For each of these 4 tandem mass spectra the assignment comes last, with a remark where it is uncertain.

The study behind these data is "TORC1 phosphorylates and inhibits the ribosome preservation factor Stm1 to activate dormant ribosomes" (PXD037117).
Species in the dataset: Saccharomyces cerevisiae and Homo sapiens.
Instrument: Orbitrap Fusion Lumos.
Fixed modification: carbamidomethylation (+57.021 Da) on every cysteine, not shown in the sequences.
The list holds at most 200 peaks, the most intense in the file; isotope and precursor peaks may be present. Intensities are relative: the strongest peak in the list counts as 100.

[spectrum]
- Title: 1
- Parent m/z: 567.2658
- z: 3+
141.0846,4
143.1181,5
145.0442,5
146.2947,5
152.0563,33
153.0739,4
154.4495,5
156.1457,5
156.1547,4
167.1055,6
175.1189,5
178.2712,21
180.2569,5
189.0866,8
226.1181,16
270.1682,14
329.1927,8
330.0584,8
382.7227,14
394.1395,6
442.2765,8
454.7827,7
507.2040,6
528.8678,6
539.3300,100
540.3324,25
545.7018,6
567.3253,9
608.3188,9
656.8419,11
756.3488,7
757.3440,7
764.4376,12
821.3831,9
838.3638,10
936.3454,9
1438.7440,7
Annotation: 175.1189 (y1) | 189.0866 (b2) | 226.1181 (internal-PQ) | 270.1682 (y5(2+)) | 329.1927 (y3) | 382.7227 (y7(2+)) | 442.2765 (y4) | 539.3300 (y5) | 540.3324 (y5 M+1) | 608.3188 (y12-98(2+)) | 656.8419 (y13-98(2+)) | 756.3488 (y14(2+)) | 764.4376 (y7) | 838.3638 (b9-98) | 936.3454 (b9)
Candidate sequences: {"STTPS[Phospho]HSGTPQPLGPR": "uncertain", "STTPSHS[Phospho]GTPQPLGPR": "outside chance", "STTPSHSGT[Phospho]PQPLGPR": "outside chance"}
Localization is not certain.
Precursor neutral mass: 1698.776 Da

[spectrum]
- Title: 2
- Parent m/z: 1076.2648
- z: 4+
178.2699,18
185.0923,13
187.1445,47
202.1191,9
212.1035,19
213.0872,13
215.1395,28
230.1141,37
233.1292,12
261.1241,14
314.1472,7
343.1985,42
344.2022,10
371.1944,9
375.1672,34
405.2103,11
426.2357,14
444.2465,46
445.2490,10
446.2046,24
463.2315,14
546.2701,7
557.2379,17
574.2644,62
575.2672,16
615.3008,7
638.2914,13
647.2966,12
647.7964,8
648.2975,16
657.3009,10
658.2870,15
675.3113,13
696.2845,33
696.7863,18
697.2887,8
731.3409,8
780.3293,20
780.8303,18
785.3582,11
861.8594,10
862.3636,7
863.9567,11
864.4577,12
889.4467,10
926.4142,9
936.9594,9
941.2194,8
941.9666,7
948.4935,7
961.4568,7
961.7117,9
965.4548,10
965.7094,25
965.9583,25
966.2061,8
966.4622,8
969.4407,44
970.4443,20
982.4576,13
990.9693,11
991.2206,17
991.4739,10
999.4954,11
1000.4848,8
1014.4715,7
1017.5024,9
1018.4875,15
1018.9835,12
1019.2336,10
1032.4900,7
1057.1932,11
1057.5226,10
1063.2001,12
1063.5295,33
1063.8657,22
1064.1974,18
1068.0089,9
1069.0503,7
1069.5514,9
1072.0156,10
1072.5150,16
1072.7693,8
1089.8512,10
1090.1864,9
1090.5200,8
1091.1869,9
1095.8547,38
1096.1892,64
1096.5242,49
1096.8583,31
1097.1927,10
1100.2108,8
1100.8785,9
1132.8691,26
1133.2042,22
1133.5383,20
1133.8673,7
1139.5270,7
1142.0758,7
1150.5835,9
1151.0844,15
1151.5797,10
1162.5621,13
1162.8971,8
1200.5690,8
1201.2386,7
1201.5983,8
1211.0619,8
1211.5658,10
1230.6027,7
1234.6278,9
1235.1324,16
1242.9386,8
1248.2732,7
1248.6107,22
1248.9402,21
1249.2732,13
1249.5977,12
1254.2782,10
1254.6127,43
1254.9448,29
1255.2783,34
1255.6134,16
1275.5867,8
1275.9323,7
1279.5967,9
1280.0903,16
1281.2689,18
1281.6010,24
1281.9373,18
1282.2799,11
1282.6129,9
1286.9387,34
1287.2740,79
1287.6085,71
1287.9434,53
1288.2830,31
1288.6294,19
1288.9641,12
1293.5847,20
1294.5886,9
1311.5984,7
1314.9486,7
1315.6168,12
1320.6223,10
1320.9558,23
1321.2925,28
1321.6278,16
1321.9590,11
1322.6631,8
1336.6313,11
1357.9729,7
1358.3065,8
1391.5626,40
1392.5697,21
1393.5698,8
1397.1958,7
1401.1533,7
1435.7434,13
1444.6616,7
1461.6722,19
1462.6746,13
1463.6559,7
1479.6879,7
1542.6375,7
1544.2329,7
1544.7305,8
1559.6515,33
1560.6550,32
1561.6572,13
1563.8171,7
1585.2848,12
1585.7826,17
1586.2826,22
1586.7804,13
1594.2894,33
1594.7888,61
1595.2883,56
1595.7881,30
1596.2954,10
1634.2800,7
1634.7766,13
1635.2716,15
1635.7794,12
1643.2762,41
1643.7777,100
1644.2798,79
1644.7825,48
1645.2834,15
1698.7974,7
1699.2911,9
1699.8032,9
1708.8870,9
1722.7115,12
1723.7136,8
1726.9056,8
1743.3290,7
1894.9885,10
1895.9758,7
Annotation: no assignments
Candidate sequences: unassigned
Precursor neutral mass: 4301.030 Da

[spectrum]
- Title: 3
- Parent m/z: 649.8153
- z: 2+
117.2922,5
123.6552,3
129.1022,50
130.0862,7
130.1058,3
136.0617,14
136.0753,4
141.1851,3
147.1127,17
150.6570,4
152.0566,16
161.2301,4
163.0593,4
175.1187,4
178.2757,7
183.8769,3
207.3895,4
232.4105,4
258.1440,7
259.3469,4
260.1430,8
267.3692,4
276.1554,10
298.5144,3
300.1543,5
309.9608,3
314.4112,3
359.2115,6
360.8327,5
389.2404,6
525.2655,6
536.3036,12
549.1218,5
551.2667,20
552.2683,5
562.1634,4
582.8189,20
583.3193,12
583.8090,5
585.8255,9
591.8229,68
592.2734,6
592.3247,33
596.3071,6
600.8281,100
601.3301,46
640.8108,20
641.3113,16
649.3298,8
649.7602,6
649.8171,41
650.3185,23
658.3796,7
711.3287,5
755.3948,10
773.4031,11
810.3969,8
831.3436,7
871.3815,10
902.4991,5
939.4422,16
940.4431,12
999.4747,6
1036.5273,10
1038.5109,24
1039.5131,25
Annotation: 129.1022 (y1-18) | 130.0862 (y1-17) | 130.1058 (y1-18 M+1) | 147.1127 (y1) | 258.1440 (y2-18) | 276.1554 (y2) | 300.1543 (b3) | 389.2404 (y3) | 525.2655 (b5-18) | 536.3036 (y10-98(2+)) | 600.8281 (parent-98(2+)) | 601.3301 (parent-98(2+) M+1) | 640.8108 (parent-18(2+)) | 641.3113 (parent-18(2+) M+1) | 649.8171 (parent(2+)) | 650.3185 (parent(2+) M+1) | 658.3796 (y6-98) | 773.4031 (y7-98) | 871.3815 (y7) | 999.4747 (y8)
Candidate sequences: {"EGIKDS[Phospho]SLLEK": "uncertain", "EGIKDSS[Phospho]LLEK": "uncertain"}
Localization is not certain.
Precursor neutral mass: 1297.616 Da

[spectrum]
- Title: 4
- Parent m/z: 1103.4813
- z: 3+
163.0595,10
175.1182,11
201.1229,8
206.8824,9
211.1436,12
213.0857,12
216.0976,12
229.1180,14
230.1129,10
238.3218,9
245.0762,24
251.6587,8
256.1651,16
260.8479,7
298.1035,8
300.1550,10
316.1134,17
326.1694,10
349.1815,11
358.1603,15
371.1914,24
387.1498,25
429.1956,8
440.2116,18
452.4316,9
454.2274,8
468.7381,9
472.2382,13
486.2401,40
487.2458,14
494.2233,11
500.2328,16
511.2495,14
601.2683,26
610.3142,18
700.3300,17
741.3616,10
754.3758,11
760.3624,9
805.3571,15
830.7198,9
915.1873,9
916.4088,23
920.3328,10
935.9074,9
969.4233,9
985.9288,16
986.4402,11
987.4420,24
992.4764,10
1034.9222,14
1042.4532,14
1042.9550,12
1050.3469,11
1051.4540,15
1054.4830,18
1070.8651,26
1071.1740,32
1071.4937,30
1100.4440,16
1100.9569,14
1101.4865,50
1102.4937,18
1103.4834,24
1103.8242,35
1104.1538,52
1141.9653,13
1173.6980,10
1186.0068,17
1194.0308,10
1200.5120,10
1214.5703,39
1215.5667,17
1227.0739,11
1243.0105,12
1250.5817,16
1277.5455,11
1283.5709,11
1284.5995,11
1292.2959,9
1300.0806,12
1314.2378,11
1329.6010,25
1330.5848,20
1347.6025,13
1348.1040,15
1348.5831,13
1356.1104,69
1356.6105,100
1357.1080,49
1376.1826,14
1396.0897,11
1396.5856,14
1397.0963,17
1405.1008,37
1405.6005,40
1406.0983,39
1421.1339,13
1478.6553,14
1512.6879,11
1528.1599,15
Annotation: 175.1182 (y1) | 201.1229 (internal-LD-28) | 213.0857 (internal-PD) | 216.0976 (internal-TN) | 229.1180 (internal-LD) | 245.0762 (internal-DE) | 256.1651 (b3) | 300.1550 (internal-ALD) | 326.1694 (internal-PDL) | 349.1815 (y3) | 358.1603 (internal-LDE) | 371.1914 (b4) | 429.1956 (internal-ALDE) | 440.2116 (internal-PDLN) | 472.2382 (a5) | 486.2401 (y4) | 487.2458 (y4 M+1) | 494.2233 (y9(2+)) | 500.2328 (b5) | 511.2495 (internal-PDLNA) | 601.2683 (y5) | 610.3142 (internal-PDLNAV) | 700.3300 (y6) | 916.4088 (y8) | 985.9288 (y18-98(2+)) | 986.4402 (y18-98(2+) M+1) | 987.4420 (y9) | 1034.9222 (y18(2+)) | 1051.4540 (y19-98(2+)) | 1100.4440 (y19(2+)) | 1100.9569 (y19(2+) M+1) | 1101.4865 (y10) | 1102.4937 (y10 M+1) | 1103.4834 (parent(3+)) | 1103.8242 (parent(3+) M+1) | 1104.1538 (parent(3+) M+2) | 1214.5703 (y11) | 1215.5667 (y11 M+1) | 1329.6010 (y12) | 1330.5848 (y12 M+1) | 1356.1104 (y25-98(2+)) | 1356.6105 (y25-98(2+) M+1) | 1357.1080 (y25-98(2+) M+2) | 1396.0897 (y25-18(2+)) | 1396.5856 (y25-18(2+) M+1) | 1397.0963 (y25-18(2+) M+2) | 1405.1008 (y25(2+)) | 1405.6005 (y25(2+) M+1) | 1406.0983 (y25(2+) M+2)
Candidate sequences: {"AALDEPDLNAVMTNEDS[Phospho]IDLNASEVDHSSR": "favoured", "AALDEPDLNAVMT[Phospho]NEDSIDLNASEVDHSSR": "outside chance"}
Localization is not certain.
Precursor neutral mass: 3307.422 Da